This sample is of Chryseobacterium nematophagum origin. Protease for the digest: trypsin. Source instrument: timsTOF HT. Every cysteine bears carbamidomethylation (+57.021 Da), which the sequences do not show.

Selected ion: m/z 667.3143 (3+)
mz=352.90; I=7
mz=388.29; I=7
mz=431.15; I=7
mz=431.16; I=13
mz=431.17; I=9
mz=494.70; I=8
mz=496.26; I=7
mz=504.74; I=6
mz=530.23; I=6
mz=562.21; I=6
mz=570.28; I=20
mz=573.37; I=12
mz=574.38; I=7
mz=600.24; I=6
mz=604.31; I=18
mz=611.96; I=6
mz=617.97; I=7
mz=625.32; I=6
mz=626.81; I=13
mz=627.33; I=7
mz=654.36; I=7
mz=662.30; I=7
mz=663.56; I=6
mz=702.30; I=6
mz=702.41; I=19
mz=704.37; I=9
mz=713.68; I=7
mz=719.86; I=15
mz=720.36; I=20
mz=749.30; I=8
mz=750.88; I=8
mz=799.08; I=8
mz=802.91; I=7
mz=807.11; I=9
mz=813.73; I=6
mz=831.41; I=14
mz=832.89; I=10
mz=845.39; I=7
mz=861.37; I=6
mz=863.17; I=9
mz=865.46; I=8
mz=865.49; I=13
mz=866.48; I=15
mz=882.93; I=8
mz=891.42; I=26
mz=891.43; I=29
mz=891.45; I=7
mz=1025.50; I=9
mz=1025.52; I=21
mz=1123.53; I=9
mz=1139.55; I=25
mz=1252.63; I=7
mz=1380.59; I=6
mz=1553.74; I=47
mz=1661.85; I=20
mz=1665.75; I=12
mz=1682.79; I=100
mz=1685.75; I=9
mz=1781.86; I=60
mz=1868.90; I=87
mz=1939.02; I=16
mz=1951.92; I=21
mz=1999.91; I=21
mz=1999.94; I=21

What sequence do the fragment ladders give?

Precursor m/z = 667.3143, charge = 3+, neutral mass = 1998.921 Da.

y series | from C-terminus | start H2O + H+ (19.018):
y(n) 388.29: +369.27 = residues left unassigned
y(n) 573.37: +185.08 = a gap that could be A + N, or G + Q
y(n) 702.41: +129.04 = E
y(n) 865.49: +163.08 = Y
y(n) 1025.52: +160.03 = C(+57.02)
y(n) 1139.55: +114.03 = N
y(n) 1252.63: +113.08 = L/I
y(n) 1553.74: +301.11 = a gap that could be D + W
y(n) 1682.79: +129.05 = E
y(n) 1781.86: +99.07 = V
y(n) 1868.90: +87.04 = S
The gap from the last y ion to the whole peptide (MH+) is 131.03, which corresponds to M

With a proton (1.007) as the starting point, the b ladder from the N-terminus reads:
b(n) 562.21: +561.20 = residues left unassigned
b(n) 861.37: +299.16 = a gap that could be L/I + W

Across the two ladders, b 562.21 to the complement of y 1553.74: 115.01 = D
Across the two ladders, b 562.21 to the complement of y 1252.63: 186.10 = W

Together the steps give MSVEDWLNCYE{185.08}{369.27}, with each open stretch written as its mass. I and L are not distinguished.

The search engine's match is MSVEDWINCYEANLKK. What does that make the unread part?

AN accounts for the 185.08 gap (calc. 185.080).
LKK accounts for the 369.27 gap (calc. 369.274).
Calculated mass 1998.918 Da; observed 1998.921 Da.

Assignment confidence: 99%
Interpreted peaks: 388.29 is y(3) | 573.37 is y(5) | 702.41 is y(6) | 865.49 is y(7) | 1025.52 is y(8) | 1139.55 is y(9) | 570.28 is y(9)^2 | 1252.63 is y(10) | 626.81 is y(10)^2 | 719.86 is y(11)^2 | 1553.74 is y(12) | 1682.79 is y(13) | 1781.86 is y(14) | 891.43 is y(14)^2 | 1868.90 is y(15) | 562.21 is b(5) | 861.37 is b(7) | 504.74 is y(8)-17^2 | 1665.75 is y(13)-17 | 832.89 is y(13)-18^2 | 882.93 is y(14)-17^2 | 1999.94 is p | 431.16 is internal EDW | 530.23 is internal VEDW | 720.36 is y(11)^2 13C